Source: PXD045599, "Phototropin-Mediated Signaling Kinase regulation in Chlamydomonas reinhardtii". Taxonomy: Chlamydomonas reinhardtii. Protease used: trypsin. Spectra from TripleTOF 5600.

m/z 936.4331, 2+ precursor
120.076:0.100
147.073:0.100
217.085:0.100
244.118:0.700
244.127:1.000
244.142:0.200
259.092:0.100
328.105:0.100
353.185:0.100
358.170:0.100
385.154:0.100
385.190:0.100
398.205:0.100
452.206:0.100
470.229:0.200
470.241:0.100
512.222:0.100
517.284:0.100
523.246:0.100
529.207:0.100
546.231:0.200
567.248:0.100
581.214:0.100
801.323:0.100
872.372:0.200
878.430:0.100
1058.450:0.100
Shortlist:
1) SEDPGSLDAWLDDLNPQ, probability 0.90
Molecular formula: C80H118N20O32
Share of listed intensity explained: 39%
Backbone bonds with an ion: 6 of 16
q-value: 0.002
Protein: glutamine--tRNA ligase (CHLRE_14g614900v5, A0A2K3CXL9)
Protein's organism: Chlamydomonas reinhardtii
Neutral mass: 1870.852 Da
Cleavage: one end was not made by the enzyme
Fragment assignments: 244.127 y2, 470.229 int(PGSLD), 872.372 b9, 217.085 b2, 358.170 y3, 801.323 b8, 1058.450 b10